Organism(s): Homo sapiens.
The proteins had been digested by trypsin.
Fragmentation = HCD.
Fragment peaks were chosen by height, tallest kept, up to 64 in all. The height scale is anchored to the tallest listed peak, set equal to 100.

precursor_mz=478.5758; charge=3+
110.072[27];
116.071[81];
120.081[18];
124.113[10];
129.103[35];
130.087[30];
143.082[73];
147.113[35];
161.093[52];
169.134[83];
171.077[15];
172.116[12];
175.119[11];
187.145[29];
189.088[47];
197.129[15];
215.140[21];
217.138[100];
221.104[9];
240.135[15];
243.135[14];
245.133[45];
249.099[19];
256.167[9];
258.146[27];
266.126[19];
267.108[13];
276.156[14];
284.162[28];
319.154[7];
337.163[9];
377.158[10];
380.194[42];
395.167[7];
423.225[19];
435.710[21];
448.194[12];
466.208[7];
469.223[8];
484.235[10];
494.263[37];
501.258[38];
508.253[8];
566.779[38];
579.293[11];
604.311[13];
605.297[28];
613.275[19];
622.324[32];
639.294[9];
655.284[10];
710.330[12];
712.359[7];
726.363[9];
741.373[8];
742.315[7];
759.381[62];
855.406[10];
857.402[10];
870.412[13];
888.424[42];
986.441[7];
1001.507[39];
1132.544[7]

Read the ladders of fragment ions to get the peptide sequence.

The uncharged mass of the precursor at m/z 478.5758 (3+) is 1432.706 Da.

In the y series, reading runs from the C-terminus and begins at water plus a proton (19.018):
y1 147.113: +128.095 = K
y2 276.156: +129.043 = E
y3 423.225: +147.069 = F
y4 494.263: +71.038 = A
y5 622.324: +128.061 = Q
y6 759.381: +137.057 = H
y7 888.424: +129.043 = E
y8 1001.507: +113.083 = L/I
y9 1132.544: +131.037 = M
Last y -> MH+ (whole peptide): 301.17 = a gap that this step does not resolve

Result: [gap 301.17]MLEHQAFEK, incomplete where a mass is shown. I and L are not distinguished.

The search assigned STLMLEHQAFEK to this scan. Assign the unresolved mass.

The gap of 301.17 is STL, calculated 301.164.
Its calculated mass is 1432.702 Da, and the precursor gives 1432.706.

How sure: very high
Peak identities: [(110.072, "H immonium"), (120.081, "F immonium"), (129.103, "y1-H2O"), (130.087, "y1-NH3"), (147.113, "y1"), (161.093, "a2"), (171.077, "b2-H2O"), (187.145, "TL-CO internal"), (189.088, "b2"), (197.129, "TL-H2O internal"), (215.140, "TL internal"), (217.138, "LM-CO internal"), (243.135, "LE internal"), (245.133, "LM internal"), (249.099, "EH-H2O internal"), (258.146, "y2-H2O"), (266.126, "HQ internal"), (267.108, "EH internal"), (276.156, "y2"), (284.162, "b3-H2O"), (337.163, "HQA internal"), (377.158, "EHQ-H2O internal"), (380.194, "y6++"), (395.167, "EHQ internal"), (423.225, "y3"), (435.710, "y7-H2O++"), (466.208, "EHQA internal"), (484.235, "HQAF internal"), (494.263, "y4"), (501.258, "y8++"), (508.253, "LEHQ internal"), (566.779, "y9++"), (604.311, "y5-H2O"), (605.297, "y5-NH3"), (622.324, "y5"), (741.373, "y6-H2O"), (759.381, "y6"), (870.412, "y7-H2O"), (888.424, "y7"), (1001.507, "y8"), (1132.544, "y9")]